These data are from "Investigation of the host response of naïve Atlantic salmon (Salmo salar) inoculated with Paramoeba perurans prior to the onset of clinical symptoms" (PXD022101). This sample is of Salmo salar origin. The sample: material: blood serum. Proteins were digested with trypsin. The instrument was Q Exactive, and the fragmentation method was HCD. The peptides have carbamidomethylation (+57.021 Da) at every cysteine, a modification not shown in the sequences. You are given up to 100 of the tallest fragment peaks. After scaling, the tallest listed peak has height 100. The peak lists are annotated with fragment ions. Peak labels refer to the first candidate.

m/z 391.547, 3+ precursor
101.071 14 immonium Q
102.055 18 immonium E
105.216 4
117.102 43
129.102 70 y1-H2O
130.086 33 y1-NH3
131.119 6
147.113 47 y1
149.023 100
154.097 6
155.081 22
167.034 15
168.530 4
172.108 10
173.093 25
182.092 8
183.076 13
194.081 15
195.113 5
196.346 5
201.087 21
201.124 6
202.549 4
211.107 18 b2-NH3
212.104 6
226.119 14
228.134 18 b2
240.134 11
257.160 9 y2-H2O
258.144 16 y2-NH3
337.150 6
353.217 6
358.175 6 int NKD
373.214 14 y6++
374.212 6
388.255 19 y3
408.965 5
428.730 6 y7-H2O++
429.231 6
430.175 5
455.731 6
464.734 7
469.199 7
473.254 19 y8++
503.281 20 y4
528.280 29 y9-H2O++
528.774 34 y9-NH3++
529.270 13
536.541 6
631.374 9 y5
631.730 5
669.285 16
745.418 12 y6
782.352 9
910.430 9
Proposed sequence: VQAENKDLQK
Confidence in the match: 0.99
Not ruled out: none
Backbone bonds with an ion: 6 of 9 | Protein match: Leucine-rich repeat-containing protein DDB_G0290503 isoform X1 (LOC106569441, A0ABM3CUI0) | Residues: 437-446 | Species: Salmo salar | Measured neutral mass: 1171.619 Da | Stretches of unproven order: V1-Q2, A3-E4, L8-Q9